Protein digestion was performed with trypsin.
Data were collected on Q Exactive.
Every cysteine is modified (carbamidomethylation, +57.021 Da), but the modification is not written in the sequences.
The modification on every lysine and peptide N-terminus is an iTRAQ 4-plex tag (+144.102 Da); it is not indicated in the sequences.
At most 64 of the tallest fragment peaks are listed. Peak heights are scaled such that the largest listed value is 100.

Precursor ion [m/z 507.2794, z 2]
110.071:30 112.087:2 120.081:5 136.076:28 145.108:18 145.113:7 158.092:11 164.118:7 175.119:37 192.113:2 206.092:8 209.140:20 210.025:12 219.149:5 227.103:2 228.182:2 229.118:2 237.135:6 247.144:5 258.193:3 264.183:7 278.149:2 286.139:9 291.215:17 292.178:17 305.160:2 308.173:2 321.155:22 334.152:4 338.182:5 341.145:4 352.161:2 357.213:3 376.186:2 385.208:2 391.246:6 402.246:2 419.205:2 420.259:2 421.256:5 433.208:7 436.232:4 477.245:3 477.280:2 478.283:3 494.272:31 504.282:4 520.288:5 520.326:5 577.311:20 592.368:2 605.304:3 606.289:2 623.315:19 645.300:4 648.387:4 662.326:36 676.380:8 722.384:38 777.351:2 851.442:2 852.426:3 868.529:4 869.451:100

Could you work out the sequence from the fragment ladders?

Precursor (2+) at m/z 507.2794: neutral mass 1012.544 Da.

y series, read from the C-terminus, beginning at water plus a proton (19.018):
y1 175.119: +156.101 = R
y2 338.182: +163.063 = Y
y(n) 494.272: +156.090 = a gap (could be R, or G + V, in either order)
y(n) 623.315: +129.043 = E
y(n) 722.384: +99.069 = V
Step from the final y ion to the whole peptide (MH+): 291.17 = F with the terminal +144.10

b series (read from the N-terminus; start 1.007, a proton):
b1 292.178: +291.171 = F with the terminal +144.10
b2 391.246: +99.068 = V
b3 520.288: +129.042 = E
b4 577.311: +57.023 = G
b5 676.380: +99.069 = V
Going from the last b ion to the whole peptide (MH+ minus water): 319.16 = a gap (could be R + Y, in either order)

The assignment is FVEGVYR, and calculation gives its mass as 1012.546 Da.

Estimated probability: 99%
Explained peaks:
  175.119 y1+
  338.182 y2+
  494.272 y4+
  623.315 y5+
  722.384 y6+
  292.178 b1+
  391.246 b2+
  520.288 b3+
  577.311 b4+
  676.380 b5+
  158.092 y1-NH3+
  321.155 y2-NH3+
  477.245 y4-NH3+
  605.304 y5-H2O+
  606.289 y5-NH3+
  264.183 a1+
  648.387 a5+
  229.118 int. VE
  286.139 int. VEG
  385.208 int. VEGV
  112.087 imm. R-NH3
  120.081 imm. F
  136.076 imm. Y
  145.108 intact tag